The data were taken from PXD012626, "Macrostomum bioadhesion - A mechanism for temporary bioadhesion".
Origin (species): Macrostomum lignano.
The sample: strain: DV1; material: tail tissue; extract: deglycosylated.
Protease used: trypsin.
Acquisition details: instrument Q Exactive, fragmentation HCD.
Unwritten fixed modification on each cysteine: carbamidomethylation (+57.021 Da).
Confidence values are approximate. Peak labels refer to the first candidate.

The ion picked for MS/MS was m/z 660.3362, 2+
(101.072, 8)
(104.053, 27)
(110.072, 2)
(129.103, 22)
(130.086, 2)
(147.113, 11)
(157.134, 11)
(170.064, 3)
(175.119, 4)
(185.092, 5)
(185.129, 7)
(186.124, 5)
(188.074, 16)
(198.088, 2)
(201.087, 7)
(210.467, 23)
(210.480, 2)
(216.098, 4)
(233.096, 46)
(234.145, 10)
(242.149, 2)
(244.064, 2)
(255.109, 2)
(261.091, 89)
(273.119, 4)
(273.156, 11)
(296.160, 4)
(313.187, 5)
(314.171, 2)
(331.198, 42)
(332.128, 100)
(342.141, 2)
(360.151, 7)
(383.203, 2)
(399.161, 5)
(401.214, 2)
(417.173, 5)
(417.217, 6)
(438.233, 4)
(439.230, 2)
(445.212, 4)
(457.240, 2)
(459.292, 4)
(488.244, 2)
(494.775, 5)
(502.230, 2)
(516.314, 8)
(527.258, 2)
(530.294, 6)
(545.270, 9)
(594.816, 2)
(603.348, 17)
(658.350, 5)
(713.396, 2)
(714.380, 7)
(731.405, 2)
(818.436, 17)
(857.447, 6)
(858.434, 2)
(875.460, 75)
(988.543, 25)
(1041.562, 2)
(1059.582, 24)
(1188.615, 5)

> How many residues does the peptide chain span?
13 residues long.

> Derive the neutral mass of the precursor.
The calculation (m/z − 1.00728) × 2 returns 1318.658 Da.

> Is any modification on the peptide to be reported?
No.

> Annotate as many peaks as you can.
147.113 -> y1+ +K, 234.145 -> y2+ +S, 331.198 -> y3+ +P, 459.292 -> y4+ +K, 516.314 -> y5+ +G, 603.348 -> y6+ +S, 731.405 -> y7+ +Q, 818.436 -> y8+ +S, 875.460 -> y9+ +G, 438.233 -> y9++, 988.543 -> y10+ +L, 494.775 -> y10++, 1059.582 -> y11+ +A, 530.294 -> y11++, 1188.615 -> y12+ +E, 594.816 -> y12++, 261.091 -> b2+ +ME, 332.128 -> b3+ +A, 445.212 -> b4+ +L, 502.230 -> b5+ +G, 129.103 -> y1-H2O+, 130.086 -> y1-NH3+, 313.187 -> y3-H2O+, 314.171 -> y3-NH3+, 713.396 -> y7-H2O+, 714.380 -> y7-NH3+, 857.447 -> y9-H2O+, 858.434 -> y9-NH3+, 1041.562 -> y11-H2O+, 233.096 -> a2+, 417.217 -> a4+, 157.134 -> AL-CO internal, 185.092 -> PS internal, 185.129 -> AL internal, 186.124 -> GK internal, 198.088 -> SQ-H2O internal, 201.087 -> EA internal, 216.098 -> SQ internal, 242.149 -> ALG internal, 255.109 -> GSQ-H2O internal, 273.119 -> GSQ internal, 273.156 -> SGK internal, 360.151 -> GSQS internal, 401.214 -> QSGK internal, 101.072 -> imm. Q, 104.053 -> imm. M

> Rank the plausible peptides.
MEALGSQSGKPSK
P(correct): 99%